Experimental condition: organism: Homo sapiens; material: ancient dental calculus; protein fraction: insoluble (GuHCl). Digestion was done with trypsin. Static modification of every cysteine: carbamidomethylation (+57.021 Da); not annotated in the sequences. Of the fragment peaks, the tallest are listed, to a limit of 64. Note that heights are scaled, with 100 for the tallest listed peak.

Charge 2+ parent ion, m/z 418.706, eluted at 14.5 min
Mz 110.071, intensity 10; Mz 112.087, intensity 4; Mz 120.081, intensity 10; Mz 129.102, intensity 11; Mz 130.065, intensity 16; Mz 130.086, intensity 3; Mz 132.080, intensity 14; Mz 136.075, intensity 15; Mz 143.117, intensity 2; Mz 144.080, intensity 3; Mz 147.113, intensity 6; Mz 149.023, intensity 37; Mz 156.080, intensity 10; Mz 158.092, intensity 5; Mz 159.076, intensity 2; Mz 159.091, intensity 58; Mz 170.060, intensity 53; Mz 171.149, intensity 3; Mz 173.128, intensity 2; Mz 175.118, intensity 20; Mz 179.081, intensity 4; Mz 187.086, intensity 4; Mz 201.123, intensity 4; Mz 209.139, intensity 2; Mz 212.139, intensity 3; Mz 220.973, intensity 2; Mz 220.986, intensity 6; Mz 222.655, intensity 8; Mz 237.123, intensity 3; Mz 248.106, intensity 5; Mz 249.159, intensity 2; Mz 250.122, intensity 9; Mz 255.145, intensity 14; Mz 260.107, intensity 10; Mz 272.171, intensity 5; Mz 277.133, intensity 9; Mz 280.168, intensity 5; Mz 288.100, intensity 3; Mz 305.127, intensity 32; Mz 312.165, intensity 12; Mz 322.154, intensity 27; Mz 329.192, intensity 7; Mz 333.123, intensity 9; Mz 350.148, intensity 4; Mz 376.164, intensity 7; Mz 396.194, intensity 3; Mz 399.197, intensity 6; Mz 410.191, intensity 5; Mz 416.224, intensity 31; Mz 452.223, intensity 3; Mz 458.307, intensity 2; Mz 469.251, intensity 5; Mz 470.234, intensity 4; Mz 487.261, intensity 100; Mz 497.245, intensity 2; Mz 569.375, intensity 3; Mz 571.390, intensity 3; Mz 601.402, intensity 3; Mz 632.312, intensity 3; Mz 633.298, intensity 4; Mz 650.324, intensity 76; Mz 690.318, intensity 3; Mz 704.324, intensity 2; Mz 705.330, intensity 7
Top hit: WYASGPR 99%
Formula: C39H53N11O10; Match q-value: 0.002
Peak annotations: imm. R-NH3 112.087; imm. Y 136.075; y1-NH3 158.092; internal-AS 159.076; imm. W 159.091; y1 175.118; y2-NH3 255.145; y2 272.171; y3-NH3 312.165; a2 322.154; y3 329.192; b2 350.148; y4-NH3 399.197; prec-NH3++ 410.191; y4 416.224; y5-H2O 469.251; y5-NH3 470.234; y5 487.261; y6-H2O 632.312; y6-NH3 633.298; y6 650.324